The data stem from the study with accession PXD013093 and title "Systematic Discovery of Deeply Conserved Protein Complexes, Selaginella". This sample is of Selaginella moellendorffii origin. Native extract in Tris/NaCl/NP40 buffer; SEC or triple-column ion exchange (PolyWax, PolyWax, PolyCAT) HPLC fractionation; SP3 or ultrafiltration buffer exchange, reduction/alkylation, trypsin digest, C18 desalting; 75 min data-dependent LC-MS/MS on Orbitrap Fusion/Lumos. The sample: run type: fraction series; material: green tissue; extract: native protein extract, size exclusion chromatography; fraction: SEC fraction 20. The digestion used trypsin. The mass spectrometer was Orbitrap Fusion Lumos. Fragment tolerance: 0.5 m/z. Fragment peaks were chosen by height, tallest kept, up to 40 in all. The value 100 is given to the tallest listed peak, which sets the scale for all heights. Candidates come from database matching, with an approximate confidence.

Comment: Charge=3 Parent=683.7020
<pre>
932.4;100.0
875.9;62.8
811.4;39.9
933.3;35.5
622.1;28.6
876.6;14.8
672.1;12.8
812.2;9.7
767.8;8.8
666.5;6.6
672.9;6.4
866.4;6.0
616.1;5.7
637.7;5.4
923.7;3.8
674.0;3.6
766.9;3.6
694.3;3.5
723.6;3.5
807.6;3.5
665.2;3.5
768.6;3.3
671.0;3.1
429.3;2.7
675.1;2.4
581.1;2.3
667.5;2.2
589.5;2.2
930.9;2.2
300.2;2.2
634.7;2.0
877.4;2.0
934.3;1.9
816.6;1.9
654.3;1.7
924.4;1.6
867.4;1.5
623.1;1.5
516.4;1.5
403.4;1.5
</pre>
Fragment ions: 581.1 = y10(2+); 767.8 = y13(2+) +FLI; 811.4 = y14(2+) +S; 875.9 = y15(2+) +E; 932.4 = y16(2+) +L; 622.1 = y16(3+); 300.2 = b3 +GEL; 429.3 = b4 +E
Best candidate: GELESFLIEITSHIFSVK - high
PTMs: none; Calculated monoisotopic mass: 2048.0830 Da; Mass error: +0.6 ppm; Share of listed intensity explained: 61%; Precursor neutral mass: 2048.084 Da; Order not shown by the fragments: G1-E2, F6-I8, E9-K18